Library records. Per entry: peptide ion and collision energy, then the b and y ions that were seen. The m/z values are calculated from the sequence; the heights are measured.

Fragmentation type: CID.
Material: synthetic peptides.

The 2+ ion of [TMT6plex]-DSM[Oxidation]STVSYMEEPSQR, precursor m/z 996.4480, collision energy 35
	345.20: 19 "b1"
	390.21: 2 "y3"
	432.23: 10 "b2"
	487.26: 100 "y4"
	579.26: 4 "b3"
	616.30: 44 "y5"
	666.30: 3 "b4"
	745.35: 12 "y6"
	767.34: 9 "b5"
	866.41: 21 "b6"
	876.39: 16 "y7"
	953.44: 12 "b7"
	1039.45: 19 "y8"
	1116.51: 6 "b8"
	1126.48: 47 "y9"
	1225.55: 16 "y10"
	1247.55: 12 "b9"
	1326.60: 13 "y11"
	1376.59: 32 "b10"
	1413.63: 14 "y12"
	1505.63: 45 "b11"
	1560.67: 3 "y13"
	1647.70: 13 "y14"
	1689.72: 2 "b13"
	1817.78: 4 "b14"

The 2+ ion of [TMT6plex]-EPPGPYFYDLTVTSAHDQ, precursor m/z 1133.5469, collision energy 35
	359.21: 19 "b1"
	399.16: 14 "y3"
	456.27: 4 "b2"
	470.20: 3 "y4"
	486.24: 1 "y9^2"
	553.32: 1 "b3"
	557.23: 11 "y5"
	610.34: 7 "b4"
	658.28: 17 "y6"
	698.82: 1 "y12^2"
	707.39: 1 "b5"
	757.35: 10 "y7"
	828.88: 2 "y14^2"
	857.39: 1 "y15^2"
	858.40: 11 "y8"
	870.46: 11 "b6"
	905.92: 3 "y16^2"
	954.44: 100 "y17^2"
	971.48: 20 "y9"
	1003.00: 37 "b16^2"
	1017.52: 14 "b7"
	1060.51: 85 "b17^2"
	1086.51: 7 "y10"
	1180.59: 11 "b8"
	1249.57: 5 "y11"
	1295.61: 34 "b9"
	1396.64: 4 "y12"
	1408.70: 13 "b10"
	1509.75: 17 "b11"
	1608.81: 20 "b12"
	1656.75: 4 "y14"
	1709.86: 12 "b13"
	1713.78: 4 "y15"
	1796.89: 4 "b14"
	1810.83: 5 "y16"
	1867.93: 14 "b15"
	1907.88: 28 "y17"

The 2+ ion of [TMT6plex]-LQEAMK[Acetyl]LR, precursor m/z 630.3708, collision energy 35
	288.20: 10 "y2"
	330.70: 2 "y5^2"
	343.25: 49 "b1"
	395.22: 1 "y6^2"
	458.31: 14 "y3"
	459.25: 4 "y7^2"
	471.31: 35 "b2"
	486.77: 6 "b6^2"
	543.31: 6 "b7^2"
	589.35: 16 "y4"
	600.36: 94 "b3"
	660.39: 96 "y5"
	671.39: 48 "b4"
	789.43: 48 "y6"
	802.43: 60 "b5"
	917.49: 100 "y7"
	972.54: 96 "b6"
	1085.62: 46 "b7"

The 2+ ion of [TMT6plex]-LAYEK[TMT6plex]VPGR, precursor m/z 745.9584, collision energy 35
	232.14: 1 "y2"
	329.19: 44 "y3"
	343.25: 49 "b1"
	393.26: 15 "y5^2"
	414.29: 43 "b2"
	428.26: 14 "y4"
	457.78: 4 "y6^2"
	532.33: 42 "b5^2"
	539.32: 7 "y7^2"
	574.83: 21 "y8^2"
	577.35: 28 "b3"
	581.87: 100 "b6^2"
	630.39: 7 "b7^2"
	658.90: 29 "b8^2"
	706.40: 75 "b4"
	785.52: 80 "y5"
	914.56: 30 "y6"
	1063.66: 38 "b5"
	1077.63: 56 "y7"
	1148.66: 90 "y8"
	1162.72: 70 "b6"
	1259.78: 2 "b7"
	1316.80: 27 "b8"

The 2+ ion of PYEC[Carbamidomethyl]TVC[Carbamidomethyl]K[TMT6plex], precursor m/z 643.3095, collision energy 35
	261.12: 12 "b2"
	368.71: 1 "y4^2"
	376.28: 25 "y1"
	390.17: 21 "b3"
	448.73: 5 "y5^2"
	513.25: 3 "y6^2"
	536.31: 100 "y2"
	550.20: 19 "b4"
	594.78: 9 "y7^2"
	635.37: 27 "y3"
	651.24: 2 "b5"
	736.42: 31 "y4"
	750.31: 15 "b6"
	896.45: 35 "y5"
	910.34: 5 "b7"
	1025.50: 26 "y6"
	1188.56: 2 "y7"

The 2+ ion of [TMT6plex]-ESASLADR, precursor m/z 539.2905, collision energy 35
	175.12: 35 "y1"
	290.15: 2 "y2"
	359.21: 15 "b1"
	360.19: 2 "y7^2"
	361.18: 2 "y3"
	446.24: 8 "b2"
	474.27: 3 "y4"
	517.28: 15 "b3"
	561.30: 5 "y5"
	604.31: 23 "b4"
	632.34: 7 "y6"
	717.40: 27 "b5"
	719.37: 27 "y7"
	788.44: 26 "b6"
	903.46: 100 "b7"

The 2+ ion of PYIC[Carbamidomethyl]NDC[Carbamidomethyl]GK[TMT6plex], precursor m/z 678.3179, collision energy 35
	261.12: 44 "b2"
	354.68: 2 "y4^2"
	374.21: 17 "b3"
	376.28: 25 "y1"
	433.30: 55 "y2"
	491.72: 20 "y6^2"
	534.24: 20 "b4"
	548.26: 47 "y7^2"
	593.33: 97 "y3"
	629.79: 25 "y8^2"
	648.28: 50 "b5"
	708.35: 45 "y4"
	763.31: 33 "b6"
	822.40: 68 "y5"
	923.34: 4 "b7"
	980.36: 3 "b8"
	982.43: 100 "y6"
	1095.51: 35 "y7"
	1258.58: 3 "y8"

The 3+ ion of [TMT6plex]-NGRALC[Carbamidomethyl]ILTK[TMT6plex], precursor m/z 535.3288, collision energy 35
	279.17: 11 "b3^2"
	295.71: 3 "y3^2"
	314.69: 8 "b4^2"
	344.21: 6 "b1"
	371.23: 8 "b5^2"
	376.28: 42 "y1"
	401.23: 6 "b2"
	451.25: 44 "b6^2"
	477.32: 100 "y2"
	507.79: 44 "b7^2"
	524.33: 11 "y7^2"
	564.33: 44 "b8^2"
	590.41: 67 "y3"
	614.86: 14 "b9^2"
	630.89: 17 "y9^2"
	703.49: 36 "y4"
	741.46: 6 "b5"
	863.52: 6 "y5"
	1014.57: 3 "b7"
	1047.64: 6 "y7"
	1127.66: 3 "b8"

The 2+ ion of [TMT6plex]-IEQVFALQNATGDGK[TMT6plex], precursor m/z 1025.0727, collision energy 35
	343.25: 11 "b1"
	376.28: 4 "y1"
	433.30: 100 "y2"
	472.30: 27 "b2"
	548.32: 5 "y3"
	600.36: 50 "b3"
	605.35: 16 "y4"
	699.42: 60 "b4"
	706.39: 22 "y5"
	777.43: 23 "y6"
	846.49: 61 "b5"
	891.47: 37 "y7"
	917.53: 85 "b6"
	1030.61: 23 "b7"
	1132.62: 41 "y9"
	1158.67: 33 "b8"
	1203.65: 42 "y10"
	1272.71: 20 "b9"
	1343.75: 19 "b10"
	1350.72: 63 "y11"
	1444.80: 12 "b11"
	1449.79: 17 "y12"
	1501.82: 3 "b12"
	1577.85: 14 "y13"
	1616.85: 78 "b13"
	1673.87: 3 "b14"
	1706.89: 16 "y14"

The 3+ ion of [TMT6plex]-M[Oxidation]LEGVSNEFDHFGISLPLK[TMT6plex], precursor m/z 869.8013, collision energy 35
	376.28: 18 "y1"
	377.21: 4 "b1"
	489.36: 4 "y2"
	490.29: 2 "b2"
	586.41: 100 "y3"
	619.33: 6 "b3"
	620.88: 10 "y9^2"
	678.40: 2 "y10^2"
	699.50: 22 "y4"
	752.85: 35 "b11^2"
	775.42: 6 "b5"
	786.53: 49 "y5"
	816.45: 4 "y12^2"
	826.38: 41 "b12^2"
	854.90: 29 "b13^2"
	899.61: 10 "y6"
	911.44: 51 "b14^2"
	916.99: 4 "y14^2"
	954.95: 20 "b15^2"
	956.63: 49 "y7"
	995.04: 6 "y16^2"
	1011.50: 20 "b16^2"
	1060.02: 2 "b17^2"
	1103.70: 16 "y8"
	1105.54: 8 "b8"
	1116.56: 6 "b18^2"
	1252.61: 4 "b9"
	1367.64: 12 "b10"